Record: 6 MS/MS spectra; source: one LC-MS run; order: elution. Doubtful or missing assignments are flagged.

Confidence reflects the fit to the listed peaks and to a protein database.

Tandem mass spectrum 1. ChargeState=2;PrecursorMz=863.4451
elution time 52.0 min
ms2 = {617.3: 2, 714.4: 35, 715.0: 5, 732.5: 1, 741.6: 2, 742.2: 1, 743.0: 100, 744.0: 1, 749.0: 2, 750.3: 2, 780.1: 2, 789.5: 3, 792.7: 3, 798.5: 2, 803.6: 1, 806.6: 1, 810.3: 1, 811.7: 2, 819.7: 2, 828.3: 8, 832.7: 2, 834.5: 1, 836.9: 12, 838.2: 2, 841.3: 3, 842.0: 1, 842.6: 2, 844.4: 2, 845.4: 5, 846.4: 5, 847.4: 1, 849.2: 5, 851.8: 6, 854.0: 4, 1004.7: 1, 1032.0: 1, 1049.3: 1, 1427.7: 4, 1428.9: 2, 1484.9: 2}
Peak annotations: none made
Match: no peptide assigned
Measured neutral mass: 1724.876 Da

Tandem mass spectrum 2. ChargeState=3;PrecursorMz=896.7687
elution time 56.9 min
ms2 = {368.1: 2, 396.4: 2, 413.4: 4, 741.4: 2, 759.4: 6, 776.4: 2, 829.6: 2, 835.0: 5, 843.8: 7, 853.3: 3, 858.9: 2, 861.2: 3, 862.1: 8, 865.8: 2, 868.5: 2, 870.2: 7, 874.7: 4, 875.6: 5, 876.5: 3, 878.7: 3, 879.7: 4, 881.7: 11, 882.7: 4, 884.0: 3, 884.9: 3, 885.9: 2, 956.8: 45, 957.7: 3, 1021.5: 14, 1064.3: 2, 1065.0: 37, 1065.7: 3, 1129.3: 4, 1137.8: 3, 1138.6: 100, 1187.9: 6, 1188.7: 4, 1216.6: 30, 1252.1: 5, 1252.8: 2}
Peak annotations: none made
Match: not identified
Measured neutral mass: 2687.284 Da

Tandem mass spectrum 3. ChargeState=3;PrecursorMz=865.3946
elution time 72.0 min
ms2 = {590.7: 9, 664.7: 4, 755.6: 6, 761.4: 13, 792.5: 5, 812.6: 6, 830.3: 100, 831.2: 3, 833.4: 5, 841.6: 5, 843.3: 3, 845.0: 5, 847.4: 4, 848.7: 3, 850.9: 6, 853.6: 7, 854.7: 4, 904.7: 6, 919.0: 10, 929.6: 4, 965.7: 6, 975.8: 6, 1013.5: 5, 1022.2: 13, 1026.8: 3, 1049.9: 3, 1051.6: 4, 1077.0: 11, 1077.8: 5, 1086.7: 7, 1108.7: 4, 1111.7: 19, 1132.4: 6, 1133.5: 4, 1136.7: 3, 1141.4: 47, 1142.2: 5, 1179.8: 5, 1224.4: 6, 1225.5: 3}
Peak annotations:
792.5,y6
830.3,b9
831.2,b9 M+1
833.4,y13²⁺
929.6,b10
1022.2,y8 or b19²⁺
1086.7,b20²⁺
Match: RAGAEGSSNVFSM[Oxidation]FDQ[Deamidated]TQIQEFK
Probability: 25%
Other candidates: RAGAEGSSN[Deamidated]VFSM[Oxidation]FDQTQIQEFK (prob. 15%); RAGAEGSSNVFSM[Oxidation]FDQTQ[Deamidated]IQEFK (prob. 10%); anything else (prob. 50%)
Same sequence; the site is what is uncertain.
Measured neutral mass: 2593.162 Da

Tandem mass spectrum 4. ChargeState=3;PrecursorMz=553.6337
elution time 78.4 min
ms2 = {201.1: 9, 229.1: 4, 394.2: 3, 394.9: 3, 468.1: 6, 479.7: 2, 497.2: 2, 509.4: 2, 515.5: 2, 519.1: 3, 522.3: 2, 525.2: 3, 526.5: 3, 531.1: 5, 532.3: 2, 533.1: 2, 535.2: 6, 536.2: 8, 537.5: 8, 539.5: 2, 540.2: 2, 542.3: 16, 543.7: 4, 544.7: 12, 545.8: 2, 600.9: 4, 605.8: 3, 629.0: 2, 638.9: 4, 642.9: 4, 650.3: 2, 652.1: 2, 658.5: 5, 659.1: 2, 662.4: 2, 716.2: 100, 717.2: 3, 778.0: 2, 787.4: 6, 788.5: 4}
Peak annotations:
201.1,a2
229.1,b2
542.3,y4-H2O
544.7,y9²⁺
600.9,y10²⁺
642.9,b11²⁺
658.5,y11²⁺
716.2,y12²⁺
Match: DIDDLELTLAK[Carbamidomethyl]VEK
Probability: 15%
Other candidates: DIDDLE[Carbamidomethyl]LTLAKVEK (prob. 15%); anything else (prob. 70%)
Same sequence; the site is what is uncertain.
Measured neutral mass: 1657.879 Da

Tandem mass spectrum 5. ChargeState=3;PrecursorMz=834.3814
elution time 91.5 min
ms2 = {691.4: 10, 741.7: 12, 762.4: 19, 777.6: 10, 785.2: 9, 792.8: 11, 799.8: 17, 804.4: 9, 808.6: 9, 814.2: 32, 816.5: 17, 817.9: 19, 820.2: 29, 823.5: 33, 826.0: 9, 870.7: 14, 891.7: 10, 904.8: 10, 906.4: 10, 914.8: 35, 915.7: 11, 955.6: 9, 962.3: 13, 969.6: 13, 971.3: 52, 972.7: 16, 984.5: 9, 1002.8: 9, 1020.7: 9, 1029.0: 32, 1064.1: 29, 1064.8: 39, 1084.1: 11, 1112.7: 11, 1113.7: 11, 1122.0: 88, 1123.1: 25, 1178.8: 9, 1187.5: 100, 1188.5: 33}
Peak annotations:
691.4,y5
762.4,y6
914.8,y15²⁺
955.6,b17²⁺
971.3,y16²⁺
984.5,b9-H2O
1064.1,y18²⁺
1084.1,b19²⁺
1122.0,y19²⁺
1187.5,y20²⁺
Match: KMDADLSQLQTEVEEAVQEC[Carbamidomethyl]R, carrying a sodium ion in place of a proton (+21.982 Da) at an undetermined site
Probability: 90%
Measured neutral mass: 2500.122 Da

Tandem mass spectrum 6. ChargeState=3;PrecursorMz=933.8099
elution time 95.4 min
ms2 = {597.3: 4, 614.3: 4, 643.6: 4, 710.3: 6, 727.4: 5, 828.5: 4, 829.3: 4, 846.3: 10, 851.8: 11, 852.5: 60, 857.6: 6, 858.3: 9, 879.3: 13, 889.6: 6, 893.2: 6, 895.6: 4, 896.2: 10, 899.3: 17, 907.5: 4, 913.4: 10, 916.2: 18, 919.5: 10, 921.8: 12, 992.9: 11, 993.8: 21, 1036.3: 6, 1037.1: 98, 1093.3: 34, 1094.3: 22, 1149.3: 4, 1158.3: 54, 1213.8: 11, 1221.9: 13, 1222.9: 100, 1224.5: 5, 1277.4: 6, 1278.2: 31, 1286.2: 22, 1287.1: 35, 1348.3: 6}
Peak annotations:
597.3,b5-NH3
614.3,b5
643.6,y12²⁺
710.3,b6-NH3
727.4,b6
828.5,y15²⁺
829.3,b15²⁺
879.3,y16²⁺
895.6,y24³⁺
992.9,y18²⁺
1093.3,y20²⁺
1221.9,y22²⁺
1286.2,y23²⁺
Match: NLQEEISDLTEQLGSTGKSIHELEK as its M+1 isotope
Probability: 90%
Cleavages seen: 10 of 24; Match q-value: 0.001; Measured neutral mass: 2798.408 Da (M+1 peak); Order taken from the database: D8-L9, E11-L13, G14-S15, T16-K25

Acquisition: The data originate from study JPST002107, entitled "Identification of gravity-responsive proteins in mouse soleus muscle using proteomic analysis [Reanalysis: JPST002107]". Taxon: Mus musculus. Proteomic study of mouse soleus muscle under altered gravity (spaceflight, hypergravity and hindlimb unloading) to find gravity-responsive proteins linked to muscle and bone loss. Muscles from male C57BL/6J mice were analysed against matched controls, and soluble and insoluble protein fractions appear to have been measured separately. Cleaved with trypsin. The fragmentation method was CID, and the measurements were made on LTQ Orbitrap Elite. Expect fragment mass errors of up to 0.5 m/z.